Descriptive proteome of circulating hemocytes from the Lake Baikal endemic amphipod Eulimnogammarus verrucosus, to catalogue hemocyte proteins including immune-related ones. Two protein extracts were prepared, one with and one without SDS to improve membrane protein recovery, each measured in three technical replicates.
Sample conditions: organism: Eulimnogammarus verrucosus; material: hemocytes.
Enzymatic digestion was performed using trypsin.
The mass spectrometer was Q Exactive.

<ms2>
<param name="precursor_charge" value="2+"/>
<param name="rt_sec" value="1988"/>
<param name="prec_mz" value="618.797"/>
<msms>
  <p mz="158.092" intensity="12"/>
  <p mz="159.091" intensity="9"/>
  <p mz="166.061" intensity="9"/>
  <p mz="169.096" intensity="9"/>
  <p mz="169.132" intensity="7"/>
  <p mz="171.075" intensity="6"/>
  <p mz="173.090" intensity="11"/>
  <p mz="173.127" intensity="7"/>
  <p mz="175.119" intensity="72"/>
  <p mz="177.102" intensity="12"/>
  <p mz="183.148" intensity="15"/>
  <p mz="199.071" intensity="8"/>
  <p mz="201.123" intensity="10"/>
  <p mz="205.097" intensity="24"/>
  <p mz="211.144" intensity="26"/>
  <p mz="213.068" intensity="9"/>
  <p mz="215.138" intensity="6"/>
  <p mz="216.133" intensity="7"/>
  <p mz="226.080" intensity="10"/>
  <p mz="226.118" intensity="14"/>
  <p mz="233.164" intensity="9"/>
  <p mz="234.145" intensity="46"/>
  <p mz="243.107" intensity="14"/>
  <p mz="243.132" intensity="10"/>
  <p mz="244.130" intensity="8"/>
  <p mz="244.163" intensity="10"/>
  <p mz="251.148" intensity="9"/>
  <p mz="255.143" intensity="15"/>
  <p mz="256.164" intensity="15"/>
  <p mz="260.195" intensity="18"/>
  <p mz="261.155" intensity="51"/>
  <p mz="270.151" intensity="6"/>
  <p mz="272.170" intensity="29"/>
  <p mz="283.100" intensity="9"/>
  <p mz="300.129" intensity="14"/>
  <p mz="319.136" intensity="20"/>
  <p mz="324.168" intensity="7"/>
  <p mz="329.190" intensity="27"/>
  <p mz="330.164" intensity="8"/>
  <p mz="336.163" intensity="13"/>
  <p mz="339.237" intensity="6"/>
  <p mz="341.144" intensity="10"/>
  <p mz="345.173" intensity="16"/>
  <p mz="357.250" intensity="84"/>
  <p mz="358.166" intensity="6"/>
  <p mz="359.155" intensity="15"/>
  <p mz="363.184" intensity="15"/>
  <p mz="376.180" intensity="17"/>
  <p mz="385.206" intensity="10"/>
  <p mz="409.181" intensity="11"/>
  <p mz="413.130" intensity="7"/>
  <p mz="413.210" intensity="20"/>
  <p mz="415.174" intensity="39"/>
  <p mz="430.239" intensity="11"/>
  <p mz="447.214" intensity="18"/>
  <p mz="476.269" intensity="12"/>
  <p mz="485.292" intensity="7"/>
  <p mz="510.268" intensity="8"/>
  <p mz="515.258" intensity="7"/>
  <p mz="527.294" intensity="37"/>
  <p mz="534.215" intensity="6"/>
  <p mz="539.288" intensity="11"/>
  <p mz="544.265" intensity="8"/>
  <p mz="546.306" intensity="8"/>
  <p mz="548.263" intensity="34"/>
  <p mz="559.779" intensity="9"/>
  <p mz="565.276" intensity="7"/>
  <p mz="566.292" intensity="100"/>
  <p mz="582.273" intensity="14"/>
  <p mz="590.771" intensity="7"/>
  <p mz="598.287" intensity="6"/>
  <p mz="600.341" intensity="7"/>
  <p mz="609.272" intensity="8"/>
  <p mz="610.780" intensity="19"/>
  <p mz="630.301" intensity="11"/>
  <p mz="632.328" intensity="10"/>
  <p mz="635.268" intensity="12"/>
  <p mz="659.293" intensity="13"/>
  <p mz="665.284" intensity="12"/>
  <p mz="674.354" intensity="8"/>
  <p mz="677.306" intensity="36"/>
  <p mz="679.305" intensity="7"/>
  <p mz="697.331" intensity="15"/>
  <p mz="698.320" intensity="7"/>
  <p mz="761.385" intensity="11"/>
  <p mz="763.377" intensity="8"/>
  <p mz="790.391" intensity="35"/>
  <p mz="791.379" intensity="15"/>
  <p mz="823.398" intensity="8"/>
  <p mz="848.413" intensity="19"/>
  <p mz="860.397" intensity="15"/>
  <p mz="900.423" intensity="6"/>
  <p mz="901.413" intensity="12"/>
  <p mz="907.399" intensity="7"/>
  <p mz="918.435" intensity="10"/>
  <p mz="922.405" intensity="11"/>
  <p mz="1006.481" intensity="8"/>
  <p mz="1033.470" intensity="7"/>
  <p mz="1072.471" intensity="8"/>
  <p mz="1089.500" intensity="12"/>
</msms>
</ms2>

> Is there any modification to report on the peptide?
Nope.

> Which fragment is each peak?
y2 +NK at 261.16 | y5 +SAE at 548.26 | y6 +E at 677.31 | y7 +L at 790.39 | y8 +Q at 918.44 | y10 +GN at 1089.50 | b2 +FG at 205.10 | b3 +N at 319.14 | y2-NH3 at 244.13 | y6-H2O at 659.29 | y8-H2O at 900.42 | y8-NH3 at 901.41 | b10-H2O at 1072.47 | a2 at 177.10

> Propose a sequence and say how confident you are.
FGNQLESAENK
Certainty: 99%

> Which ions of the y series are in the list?
y2, y5, y6, y7, y8 and y10.

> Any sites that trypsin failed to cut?
It has none.